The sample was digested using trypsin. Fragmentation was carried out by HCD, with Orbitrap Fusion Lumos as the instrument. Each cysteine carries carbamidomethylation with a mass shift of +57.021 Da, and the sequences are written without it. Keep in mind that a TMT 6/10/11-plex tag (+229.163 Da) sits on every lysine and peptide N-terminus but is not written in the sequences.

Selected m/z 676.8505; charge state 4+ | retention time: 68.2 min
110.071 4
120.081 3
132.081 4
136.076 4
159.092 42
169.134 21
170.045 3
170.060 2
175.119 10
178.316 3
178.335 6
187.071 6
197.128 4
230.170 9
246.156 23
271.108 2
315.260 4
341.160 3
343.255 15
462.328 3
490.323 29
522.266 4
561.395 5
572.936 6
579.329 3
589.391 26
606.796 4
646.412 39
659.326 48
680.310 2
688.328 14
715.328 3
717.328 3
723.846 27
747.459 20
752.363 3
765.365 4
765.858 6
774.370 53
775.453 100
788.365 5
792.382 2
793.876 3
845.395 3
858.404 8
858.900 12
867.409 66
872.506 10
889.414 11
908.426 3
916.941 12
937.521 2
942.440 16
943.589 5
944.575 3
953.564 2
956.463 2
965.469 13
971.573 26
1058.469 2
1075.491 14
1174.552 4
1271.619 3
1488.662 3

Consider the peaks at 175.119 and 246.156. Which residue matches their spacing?
Observed 71.037, residue mass 71.037, matched to alanine (A).

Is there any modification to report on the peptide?
No modifications to list.

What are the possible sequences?
LFVGEPVWTAYNRPADHFEAR (99%)

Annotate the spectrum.
110.071 Imm-H, 120.081 Imm-F, 136.076 Imm-Y, 159.092 Imm-W, 169.134 internal PV-CO, 175.119 y1, 187.071 internal GE, 197.128 internal PV, 230.170 whole tag, 246.156 y2, 315.260 a1, 343.255 b1, 462.328 a2, 490.323 b2, 522.266 y4, 561.395 a3, 589.391 b3, 606.796 y10^2, 646.412 b4, 659.326 y5, 688.328 y11^2, 715.328 y12-NH3^2, 723.846 y12^2, 747.459 a5, 765.365 y13-H2O^2, 765.858 y13-NH3^2, 774.370 y13^2, 775.453 b5, 845.395 y7, 858.404 y14-H2O^2, 858.900 y14-NH3^2, 867.409 y14^2, 872.506 b6, 908.426 y15-NH3^2, 916.941 y15^2, 942.440 y8, 953.564 b7-H2O, 956.463 y16-H2O^2, 965.469 y16^2, 971.573 b7

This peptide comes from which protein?
Acireductone dioxygenase (ADI1, Q9BV57), residues 148 to 168.